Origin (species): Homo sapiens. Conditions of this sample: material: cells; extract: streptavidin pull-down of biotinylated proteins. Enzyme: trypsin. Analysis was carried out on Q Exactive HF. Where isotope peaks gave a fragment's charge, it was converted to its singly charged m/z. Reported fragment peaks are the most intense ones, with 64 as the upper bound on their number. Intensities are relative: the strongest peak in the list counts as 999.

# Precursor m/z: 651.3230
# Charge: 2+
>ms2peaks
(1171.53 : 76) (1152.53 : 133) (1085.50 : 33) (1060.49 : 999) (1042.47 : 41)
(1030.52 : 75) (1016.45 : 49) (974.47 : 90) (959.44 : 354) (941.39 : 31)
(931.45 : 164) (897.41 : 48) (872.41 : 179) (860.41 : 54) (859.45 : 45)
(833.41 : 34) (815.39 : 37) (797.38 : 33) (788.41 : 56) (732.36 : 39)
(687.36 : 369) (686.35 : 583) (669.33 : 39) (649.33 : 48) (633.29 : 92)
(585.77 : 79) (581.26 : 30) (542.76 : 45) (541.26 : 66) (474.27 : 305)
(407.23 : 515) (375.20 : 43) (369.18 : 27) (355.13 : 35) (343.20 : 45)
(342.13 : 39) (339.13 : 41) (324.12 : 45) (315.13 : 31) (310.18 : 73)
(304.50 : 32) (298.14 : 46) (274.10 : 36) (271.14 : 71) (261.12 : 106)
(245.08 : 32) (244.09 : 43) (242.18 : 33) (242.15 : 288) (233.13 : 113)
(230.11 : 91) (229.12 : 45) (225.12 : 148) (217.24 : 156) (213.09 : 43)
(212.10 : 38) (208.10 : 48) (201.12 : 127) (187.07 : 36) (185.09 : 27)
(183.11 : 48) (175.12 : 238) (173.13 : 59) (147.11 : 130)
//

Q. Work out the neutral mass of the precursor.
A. Computed: 1300.631 Da. Method: (m/z − 1.00728) × 2.

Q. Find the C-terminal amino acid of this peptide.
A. Arginine, written R.

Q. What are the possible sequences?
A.
* IQTSGEPDVAER (prob. 99%)

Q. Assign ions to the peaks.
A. 175.12 [y1] | 185.09 [PD-CO internal] | 187.07 [GE internal] | 212.10 [QT-H2O internal] | 213.09 [PD internal] | 225.12 [b2-NH3] | 230.11 [QT internal] | 242.15 [b2] | 274.10 [SGE internal] | 324.12 [EPD-H2O internal] | 342.13 [EPD internal] | 343.20 [b3] | 375.20 [y3] | 474.27 [y4] | 585.77 [y11-H2O++] | 686.35 [y6] | 797.38 [y7-H2O] | 815.39 [y7] | 872.41 [y8] | 959.44 [y9] | 1042.47 [y10-H2O] | 1060.49 [y10] | 1171.53 [y11-NH3]